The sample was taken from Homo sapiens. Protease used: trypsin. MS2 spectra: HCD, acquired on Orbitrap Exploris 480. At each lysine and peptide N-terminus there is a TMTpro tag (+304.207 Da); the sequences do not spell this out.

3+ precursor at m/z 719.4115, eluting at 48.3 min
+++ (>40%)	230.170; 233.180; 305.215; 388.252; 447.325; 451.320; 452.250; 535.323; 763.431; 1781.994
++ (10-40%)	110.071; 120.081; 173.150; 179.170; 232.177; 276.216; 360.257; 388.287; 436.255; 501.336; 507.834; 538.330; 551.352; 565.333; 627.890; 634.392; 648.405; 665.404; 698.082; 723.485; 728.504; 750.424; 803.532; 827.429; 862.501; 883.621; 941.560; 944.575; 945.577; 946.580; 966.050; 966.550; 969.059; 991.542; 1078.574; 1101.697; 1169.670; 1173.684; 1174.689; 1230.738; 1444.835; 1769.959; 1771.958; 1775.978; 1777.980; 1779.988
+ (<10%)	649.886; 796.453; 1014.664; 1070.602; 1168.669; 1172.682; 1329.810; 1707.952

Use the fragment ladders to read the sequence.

Since the precursor at m/z 719.4115 has charge 3+, its neutral mass is 2155.213 Da.

The y ladder begins at 19.018 (water plus a proton) and is read from the C-terminus:
y1 451.320: +432.302 = K(+304.21)
y2 883.621: +432.301 = K(+304.21)
y3 1014.664: +131.043 = M
y4 1101.697: +87.033 = S
y5 1230.738: +129.041 = E
y6 1329.810: +99.072 = V
y7 1444.835: +115.025 = D
End of the y ladder to MH+: 711.38 = a gap of unknown composition

Series: b; read from: N-terminus; start: a proton (1.007):
b1 452.250: +451.243 = M(+15.99) with the terminal +304.21
b2 565.333: +113.083 = L/I
b4 827.429: +262.096 = possibly D + F, or M + M (order not shown)

b 565.333 plus y 1444.835 differs from the neutral mass plus two protons by 147.06 = F

With a calculated mass of 2155.220 Da, M[+15.9949]IFDVESMKK is the matched peptide. The steps do not tell L from I, so the letters chosen there are not shown by the ladders.

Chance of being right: 0.99
Ion assignments:
immonium F: 120.081
tag ion: 305.215
y1: 451.320
b1: 452.250
b2-CH4SO: 501.336
y3++: 507.834
y4++: 551.352
b2: 565.333
b3-CH4SO: 648.405
y6++: 665.404
parent-CH4SO+++: 698.082
b4-CH4SO: 763.431
y8++: 796.453
b4: 827.429
b5-CH4SO: 862.501
y2: 883.621
b6-CH4SO: 991.542
y3: 1014.664
b7-CH4SO: 1078.574
y4: 1101.697
y5: 1230.738
y6: 1329.810
y7: 1444.835